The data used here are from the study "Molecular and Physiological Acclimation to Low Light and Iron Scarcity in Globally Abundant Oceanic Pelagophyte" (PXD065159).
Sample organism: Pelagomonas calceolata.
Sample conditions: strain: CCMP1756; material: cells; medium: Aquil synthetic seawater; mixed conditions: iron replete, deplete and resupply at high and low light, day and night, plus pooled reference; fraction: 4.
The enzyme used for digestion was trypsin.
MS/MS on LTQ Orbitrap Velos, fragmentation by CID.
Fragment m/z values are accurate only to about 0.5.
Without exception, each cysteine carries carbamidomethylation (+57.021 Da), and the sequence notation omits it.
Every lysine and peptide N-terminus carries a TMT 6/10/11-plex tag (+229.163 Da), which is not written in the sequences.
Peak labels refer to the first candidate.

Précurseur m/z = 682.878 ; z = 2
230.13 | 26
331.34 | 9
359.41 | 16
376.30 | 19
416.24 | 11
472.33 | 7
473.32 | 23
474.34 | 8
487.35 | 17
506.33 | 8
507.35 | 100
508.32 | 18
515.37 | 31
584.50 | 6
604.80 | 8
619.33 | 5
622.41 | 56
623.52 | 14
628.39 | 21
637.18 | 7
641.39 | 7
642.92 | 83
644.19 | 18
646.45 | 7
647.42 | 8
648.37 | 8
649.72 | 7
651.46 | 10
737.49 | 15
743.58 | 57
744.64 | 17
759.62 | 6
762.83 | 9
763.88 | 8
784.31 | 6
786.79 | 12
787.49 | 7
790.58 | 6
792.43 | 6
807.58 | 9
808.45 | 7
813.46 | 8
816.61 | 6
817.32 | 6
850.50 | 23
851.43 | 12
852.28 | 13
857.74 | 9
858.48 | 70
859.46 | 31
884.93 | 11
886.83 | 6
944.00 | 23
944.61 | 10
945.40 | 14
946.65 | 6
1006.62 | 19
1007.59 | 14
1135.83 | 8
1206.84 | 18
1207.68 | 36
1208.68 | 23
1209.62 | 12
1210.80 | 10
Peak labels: 507.35 (y2), 858.48 (b6), 743.58 (b5), 622.41 (y3), 859.46 (b6 M+1), 515.37 (b3), 850.50 (y5), 628.39 (b4), 1006.62 (y7), 376.30 (y1), 508.32 (y2 M+1), 487.35 (a3), 744.64 (b5 M+1), 359.41 (b1), 737.49 (y4), 623.52 (y3 M+1), 1007.59 (y7 M+1), 851.43 (y5 M+1), 416.24 (b2), 331.34 (a1)
Top hit: EGVLDDMK
Probability correct: 99%
PTMs: only the fixed ones; Elemental formula: C53[13C]8H103N11[15N]2O19S; Theoretical neutral mass: 1363.7423 Da; Matched intensity: 51%; Cleavages seen: 7 of 7; Observed mass: 1363.741 Da; Residues the ladder does not order: none